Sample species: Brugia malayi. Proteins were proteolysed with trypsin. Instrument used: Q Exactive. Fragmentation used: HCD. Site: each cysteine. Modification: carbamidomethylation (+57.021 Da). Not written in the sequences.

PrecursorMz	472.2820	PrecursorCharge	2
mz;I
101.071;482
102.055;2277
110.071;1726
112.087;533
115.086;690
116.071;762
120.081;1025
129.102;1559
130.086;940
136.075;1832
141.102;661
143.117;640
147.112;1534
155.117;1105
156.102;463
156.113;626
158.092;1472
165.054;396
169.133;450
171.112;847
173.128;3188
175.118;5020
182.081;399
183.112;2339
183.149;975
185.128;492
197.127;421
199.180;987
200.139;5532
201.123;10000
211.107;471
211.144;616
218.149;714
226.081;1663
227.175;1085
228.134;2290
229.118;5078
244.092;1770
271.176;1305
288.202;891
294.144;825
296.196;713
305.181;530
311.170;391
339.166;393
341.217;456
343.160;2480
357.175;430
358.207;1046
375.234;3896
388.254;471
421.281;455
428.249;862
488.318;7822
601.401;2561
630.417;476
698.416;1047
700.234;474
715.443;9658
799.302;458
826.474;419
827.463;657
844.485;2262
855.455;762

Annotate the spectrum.
immonium E	102.055
immonium R-NH3	112.087
y_1-NH3	158.092
y_1	175.118
internal-II-CO	199.180
internal-NI-CO	200.139
a_2	201.123
b_2-H2O	211.107
internal-EN-H2O	226.081
internal-II	227.175
internal-NI	228.134
b_2	229.118
internal-EN	244.092
y_2-NH3	271.176
y_2	288.202
internal-ENI-H2O	339.166
internal-NII	341.217
b_3	343.160
internal-ENI	357.175
y_3-NH3	358.207
y_3	375.234
internal-NIIS	428.249
y_4	488.318
y_5	601.401
y_6-NH3	698.416
y_6	715.443
y_7-H2O	826.474
y_7-NH3	827.463
y_7	844.485

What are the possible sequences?
VENIISIR, probability 0.99